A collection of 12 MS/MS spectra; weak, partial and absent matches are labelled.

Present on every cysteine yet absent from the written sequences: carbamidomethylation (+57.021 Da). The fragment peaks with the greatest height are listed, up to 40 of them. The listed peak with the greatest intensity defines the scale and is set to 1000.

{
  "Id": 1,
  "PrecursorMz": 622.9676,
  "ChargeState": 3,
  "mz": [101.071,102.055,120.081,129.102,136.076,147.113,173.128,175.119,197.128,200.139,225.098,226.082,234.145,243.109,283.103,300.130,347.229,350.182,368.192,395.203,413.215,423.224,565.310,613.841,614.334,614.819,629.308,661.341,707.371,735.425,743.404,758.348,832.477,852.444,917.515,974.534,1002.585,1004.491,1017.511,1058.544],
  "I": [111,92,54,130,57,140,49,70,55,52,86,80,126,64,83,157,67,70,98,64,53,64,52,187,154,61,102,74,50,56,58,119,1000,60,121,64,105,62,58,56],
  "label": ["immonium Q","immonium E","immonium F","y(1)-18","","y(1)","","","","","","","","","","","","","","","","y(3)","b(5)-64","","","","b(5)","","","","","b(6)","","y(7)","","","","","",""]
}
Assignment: M(ox)RPLDEQETTQVFEK
P(correct): 0.90
Also possible: none
Modifications: oxidation on M1
Elemental formula: C79H127N21O29S

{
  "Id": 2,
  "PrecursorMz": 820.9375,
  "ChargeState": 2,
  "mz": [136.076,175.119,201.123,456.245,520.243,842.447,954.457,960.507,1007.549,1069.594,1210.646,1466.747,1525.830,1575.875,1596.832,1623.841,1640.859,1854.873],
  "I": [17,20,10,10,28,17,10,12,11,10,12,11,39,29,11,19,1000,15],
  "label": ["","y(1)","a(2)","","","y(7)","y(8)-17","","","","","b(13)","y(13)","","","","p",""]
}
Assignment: DITQLVEVRPEGER
P(correct): 0.60
Also possible: none

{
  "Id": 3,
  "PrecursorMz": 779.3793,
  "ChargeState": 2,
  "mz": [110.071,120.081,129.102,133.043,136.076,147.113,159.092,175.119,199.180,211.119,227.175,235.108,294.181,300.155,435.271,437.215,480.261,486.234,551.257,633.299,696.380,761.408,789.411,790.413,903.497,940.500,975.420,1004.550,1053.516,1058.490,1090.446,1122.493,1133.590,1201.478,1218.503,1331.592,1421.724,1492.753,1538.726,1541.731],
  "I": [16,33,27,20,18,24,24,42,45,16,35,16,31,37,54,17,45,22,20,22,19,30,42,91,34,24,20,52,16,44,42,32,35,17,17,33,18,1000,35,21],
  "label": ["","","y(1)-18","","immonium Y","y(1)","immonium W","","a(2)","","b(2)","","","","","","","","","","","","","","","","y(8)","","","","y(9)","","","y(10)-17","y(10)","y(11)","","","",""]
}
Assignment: LILQDGYDSYGWK
P(correct): 0.90
Also possible: none
Modifications: none
Elemental formula: C73H104N16O22

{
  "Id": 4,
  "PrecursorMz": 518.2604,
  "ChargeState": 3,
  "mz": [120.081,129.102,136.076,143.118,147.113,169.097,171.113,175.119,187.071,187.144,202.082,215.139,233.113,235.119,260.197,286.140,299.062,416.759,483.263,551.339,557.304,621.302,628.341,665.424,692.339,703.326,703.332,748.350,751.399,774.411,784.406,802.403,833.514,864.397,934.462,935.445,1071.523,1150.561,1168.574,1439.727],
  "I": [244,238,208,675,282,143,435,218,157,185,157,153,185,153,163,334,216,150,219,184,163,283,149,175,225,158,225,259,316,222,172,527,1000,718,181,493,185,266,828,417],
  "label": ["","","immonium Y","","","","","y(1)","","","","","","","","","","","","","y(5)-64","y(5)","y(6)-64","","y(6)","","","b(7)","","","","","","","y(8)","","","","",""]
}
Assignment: LPYSSAELAAM(ox)EVR
P(correct): 0.90
Also possible: none
Modifications: oxidation on M11
Elemental formula: C67H109N17O23S

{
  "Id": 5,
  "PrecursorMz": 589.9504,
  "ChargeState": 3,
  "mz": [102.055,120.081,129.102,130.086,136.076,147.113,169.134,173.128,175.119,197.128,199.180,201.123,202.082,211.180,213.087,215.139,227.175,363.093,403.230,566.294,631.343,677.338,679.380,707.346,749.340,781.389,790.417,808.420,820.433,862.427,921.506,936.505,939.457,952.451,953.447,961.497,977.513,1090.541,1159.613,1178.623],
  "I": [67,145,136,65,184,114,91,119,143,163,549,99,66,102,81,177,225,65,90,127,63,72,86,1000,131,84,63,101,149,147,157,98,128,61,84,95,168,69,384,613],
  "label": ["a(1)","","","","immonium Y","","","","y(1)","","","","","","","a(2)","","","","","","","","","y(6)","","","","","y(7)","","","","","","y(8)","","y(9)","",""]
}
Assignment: EISNAYEVLSDDEKR
P(correct): 0.90
Also possible: none
Modifications: none
Elemental formula: C74H118N20O30

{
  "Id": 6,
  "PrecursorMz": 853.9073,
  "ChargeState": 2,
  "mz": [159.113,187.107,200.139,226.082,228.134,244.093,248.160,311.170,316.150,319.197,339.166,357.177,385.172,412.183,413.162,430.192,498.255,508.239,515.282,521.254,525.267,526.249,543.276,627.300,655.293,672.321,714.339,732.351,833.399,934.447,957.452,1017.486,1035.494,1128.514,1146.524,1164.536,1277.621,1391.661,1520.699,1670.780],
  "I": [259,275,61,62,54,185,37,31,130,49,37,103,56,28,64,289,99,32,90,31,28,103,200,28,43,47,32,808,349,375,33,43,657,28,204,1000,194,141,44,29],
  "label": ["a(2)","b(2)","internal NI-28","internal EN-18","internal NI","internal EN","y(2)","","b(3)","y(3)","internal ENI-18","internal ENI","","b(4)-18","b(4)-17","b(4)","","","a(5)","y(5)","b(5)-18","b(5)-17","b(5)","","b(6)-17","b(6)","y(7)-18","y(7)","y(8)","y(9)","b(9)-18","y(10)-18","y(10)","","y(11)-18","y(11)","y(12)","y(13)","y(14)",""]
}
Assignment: SVENIETTTPNSDATK
P(correct): 0.99
Also possible: none
Modifications: none
Elemental formula: C69H115N19O31

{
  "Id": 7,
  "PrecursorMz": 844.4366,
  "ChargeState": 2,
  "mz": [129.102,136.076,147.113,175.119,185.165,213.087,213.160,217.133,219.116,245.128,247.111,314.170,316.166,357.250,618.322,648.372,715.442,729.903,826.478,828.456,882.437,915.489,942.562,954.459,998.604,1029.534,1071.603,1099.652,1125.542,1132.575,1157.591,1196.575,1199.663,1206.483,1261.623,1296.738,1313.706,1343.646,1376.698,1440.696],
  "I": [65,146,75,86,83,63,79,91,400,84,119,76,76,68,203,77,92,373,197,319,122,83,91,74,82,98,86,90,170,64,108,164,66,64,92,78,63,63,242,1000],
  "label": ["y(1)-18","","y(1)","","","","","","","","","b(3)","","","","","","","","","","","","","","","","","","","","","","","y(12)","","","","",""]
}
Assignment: IAELGEALESVTAEQK
P(correct): 0.60
Also possible: none

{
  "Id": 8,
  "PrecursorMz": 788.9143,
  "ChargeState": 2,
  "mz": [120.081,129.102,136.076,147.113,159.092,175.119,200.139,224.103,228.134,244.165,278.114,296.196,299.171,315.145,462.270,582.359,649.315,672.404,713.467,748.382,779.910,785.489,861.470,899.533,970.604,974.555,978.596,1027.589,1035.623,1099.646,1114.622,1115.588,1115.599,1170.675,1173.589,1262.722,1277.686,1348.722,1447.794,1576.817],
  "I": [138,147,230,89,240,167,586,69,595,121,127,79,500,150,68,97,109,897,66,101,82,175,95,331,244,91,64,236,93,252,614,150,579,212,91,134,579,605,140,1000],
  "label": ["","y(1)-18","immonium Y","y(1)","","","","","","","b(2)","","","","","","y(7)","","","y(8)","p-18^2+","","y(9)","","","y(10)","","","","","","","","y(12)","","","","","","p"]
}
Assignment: YNEPVLLVGETGTGK
P(correct): 0.90
Also possible: none
Modifications: none
Elemental formula: C70H113N17O24

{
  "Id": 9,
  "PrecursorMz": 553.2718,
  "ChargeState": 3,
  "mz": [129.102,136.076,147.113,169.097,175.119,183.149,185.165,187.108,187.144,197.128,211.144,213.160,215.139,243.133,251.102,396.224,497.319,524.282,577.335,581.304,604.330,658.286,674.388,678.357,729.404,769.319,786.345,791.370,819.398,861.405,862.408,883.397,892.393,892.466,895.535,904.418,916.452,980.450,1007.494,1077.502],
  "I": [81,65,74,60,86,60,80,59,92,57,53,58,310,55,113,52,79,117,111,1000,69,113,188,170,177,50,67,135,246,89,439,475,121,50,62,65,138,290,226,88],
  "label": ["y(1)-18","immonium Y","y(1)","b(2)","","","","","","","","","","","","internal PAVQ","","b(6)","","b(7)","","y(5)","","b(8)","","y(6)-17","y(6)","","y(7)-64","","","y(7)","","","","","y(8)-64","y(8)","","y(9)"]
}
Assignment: APAVQGGPPPQM(ox)SNYK
P(correct): 0.98
Also possible: none
Modifications: oxidation on M12
Elemental formula: C72H112N20O23S

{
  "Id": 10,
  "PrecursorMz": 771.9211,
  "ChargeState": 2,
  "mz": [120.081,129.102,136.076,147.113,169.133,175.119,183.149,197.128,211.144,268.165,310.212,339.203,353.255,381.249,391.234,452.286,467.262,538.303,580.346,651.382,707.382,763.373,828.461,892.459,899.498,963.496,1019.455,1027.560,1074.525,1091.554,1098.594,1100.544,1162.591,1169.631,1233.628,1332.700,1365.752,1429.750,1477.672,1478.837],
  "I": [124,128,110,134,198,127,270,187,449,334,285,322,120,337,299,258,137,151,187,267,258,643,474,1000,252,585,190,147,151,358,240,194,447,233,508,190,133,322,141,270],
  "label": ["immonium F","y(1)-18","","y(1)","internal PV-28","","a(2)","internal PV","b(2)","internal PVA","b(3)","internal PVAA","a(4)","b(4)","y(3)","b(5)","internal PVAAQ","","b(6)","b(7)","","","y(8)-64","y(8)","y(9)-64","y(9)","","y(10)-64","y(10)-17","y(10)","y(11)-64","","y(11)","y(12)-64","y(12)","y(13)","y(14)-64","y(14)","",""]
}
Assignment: LPVAAQAPVSAM(ox)PFK
P(correct): 0.99
Also possible: none
Modifications: oxidation on M12
Elemental formula: C71H115N17O19S

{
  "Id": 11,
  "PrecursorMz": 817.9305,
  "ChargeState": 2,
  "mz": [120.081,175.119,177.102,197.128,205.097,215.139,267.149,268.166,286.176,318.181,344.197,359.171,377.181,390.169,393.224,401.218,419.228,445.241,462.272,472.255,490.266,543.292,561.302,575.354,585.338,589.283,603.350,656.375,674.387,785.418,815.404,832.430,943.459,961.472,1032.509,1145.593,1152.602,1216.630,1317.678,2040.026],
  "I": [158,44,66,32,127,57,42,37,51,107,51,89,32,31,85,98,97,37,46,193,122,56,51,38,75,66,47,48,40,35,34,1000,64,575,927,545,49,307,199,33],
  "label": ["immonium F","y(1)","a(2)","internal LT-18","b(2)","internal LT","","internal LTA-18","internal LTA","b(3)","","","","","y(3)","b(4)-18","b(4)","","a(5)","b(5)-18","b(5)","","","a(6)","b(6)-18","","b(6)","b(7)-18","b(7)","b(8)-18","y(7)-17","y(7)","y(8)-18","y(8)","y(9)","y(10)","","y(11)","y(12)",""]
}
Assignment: GFLTALAEPLNDAFR
P(correct): 0.99
Also possible: none
Modifications: none
Elemental formula: C75H115N19O22

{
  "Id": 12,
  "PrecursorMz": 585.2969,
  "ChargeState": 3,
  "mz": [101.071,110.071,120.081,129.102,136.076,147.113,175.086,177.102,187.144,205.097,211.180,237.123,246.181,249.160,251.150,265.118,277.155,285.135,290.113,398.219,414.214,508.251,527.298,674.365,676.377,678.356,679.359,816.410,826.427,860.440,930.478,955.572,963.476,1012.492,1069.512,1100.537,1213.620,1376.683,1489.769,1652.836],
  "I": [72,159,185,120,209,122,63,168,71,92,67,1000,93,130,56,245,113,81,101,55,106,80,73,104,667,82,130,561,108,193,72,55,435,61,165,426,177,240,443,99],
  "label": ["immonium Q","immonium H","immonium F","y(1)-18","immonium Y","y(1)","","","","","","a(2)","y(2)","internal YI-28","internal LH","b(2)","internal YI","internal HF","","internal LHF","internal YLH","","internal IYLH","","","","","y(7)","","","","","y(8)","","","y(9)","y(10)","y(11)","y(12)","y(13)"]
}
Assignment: TYIYLHFPQESEVK
P(correct): 0.99
Also possible: none
Modifications: none
Elemental formula: C83H120N18O24

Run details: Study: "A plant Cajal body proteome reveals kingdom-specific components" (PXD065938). Species sampled: Nicotiana benthamiana. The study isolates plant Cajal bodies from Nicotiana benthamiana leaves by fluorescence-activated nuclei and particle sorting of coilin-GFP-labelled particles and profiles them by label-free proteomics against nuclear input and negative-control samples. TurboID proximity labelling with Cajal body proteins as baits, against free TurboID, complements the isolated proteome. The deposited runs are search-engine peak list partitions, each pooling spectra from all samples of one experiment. Digestion was done with trypsin. Processing: isotope clusters collapsed and converted to charge 1; other peaks left as measured.